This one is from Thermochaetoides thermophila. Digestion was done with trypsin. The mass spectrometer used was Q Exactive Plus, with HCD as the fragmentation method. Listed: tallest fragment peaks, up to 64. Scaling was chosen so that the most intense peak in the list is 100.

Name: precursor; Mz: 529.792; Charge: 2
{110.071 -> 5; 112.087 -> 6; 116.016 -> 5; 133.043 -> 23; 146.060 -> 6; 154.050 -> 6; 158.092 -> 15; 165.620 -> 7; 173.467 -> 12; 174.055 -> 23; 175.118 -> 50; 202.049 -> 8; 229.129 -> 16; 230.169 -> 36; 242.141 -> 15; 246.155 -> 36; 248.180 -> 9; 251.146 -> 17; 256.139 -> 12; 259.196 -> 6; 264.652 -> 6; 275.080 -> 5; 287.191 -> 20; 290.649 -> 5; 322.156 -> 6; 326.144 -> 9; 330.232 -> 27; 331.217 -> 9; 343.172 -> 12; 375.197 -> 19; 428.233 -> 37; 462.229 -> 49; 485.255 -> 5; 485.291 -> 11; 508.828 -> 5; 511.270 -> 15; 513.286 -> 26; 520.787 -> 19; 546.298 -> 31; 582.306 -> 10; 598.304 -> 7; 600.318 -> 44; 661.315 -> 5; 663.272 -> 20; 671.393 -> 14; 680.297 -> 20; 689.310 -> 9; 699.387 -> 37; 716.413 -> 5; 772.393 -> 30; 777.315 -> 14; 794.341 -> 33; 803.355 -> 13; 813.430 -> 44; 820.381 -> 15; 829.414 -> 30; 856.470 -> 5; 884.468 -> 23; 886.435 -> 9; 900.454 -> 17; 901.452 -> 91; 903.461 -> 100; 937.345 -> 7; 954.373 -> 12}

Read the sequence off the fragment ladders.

For the precursor at m/z 529.792 in charge state 2+, the neutral mass is 1057.569 Da.

y ladder, read from the C-terminal end, beginning with water plus a proton (19.018):
y1 175.118: +156.100 = R
y2 246.155: +71.037 = A
y(n) 546.298: +300.143 = unidentified residues
y(n) 772.393: +226.095 = a gap that may be E + P (this step gives no order)
The gap from the last y ion to the whole peptide (MH+) is 286.18, which corresponds to G with the terminal +229.16

b series read N-terminus first; origin at a proton (1.007):
b1 287.191: +286.184 = G with the terminal +229.16
b3 513.286: +226.095 = a gap that may be E + P (this step gives no order)
b4 600.318: +87.032 = S
b5 699.387: +99.069 = V
b6 813.430: +114.043 = N
b7 884.468: +71.038 = A
Remaining mass between the last b ion and MH+ - H2O: 156.10 = R

These singly charged ions give only part of the sequence: (+229.16)-G[226.095]SVNAR.

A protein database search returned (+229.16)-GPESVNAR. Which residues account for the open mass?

The gap of 226.095 is PE, calculated 226.095.
Total: 1057.572 Da calculated, 1057.569 Da from the precursor.

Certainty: 0.99
Peaks accounted for: 112.09 = imm. R-17, 158.09 = y1-17, 175.12 = y1, 229.13 = y2-17, 230.17 = cleaved tag, 246.16 = y2, 259.20 = a1, 287.19 = b1, 343.17 = y3-17, 485.29 = a3, 513.29 = b3, 520.79 = precursor-18(2+), 546.30 = y5, 582.31 = b4-18, 600.32 = b4, 671.39 = a5, 699.39 = b5, 772.39 = y7, 813.43 = b6, 856.47 = a7, 884.47 = b7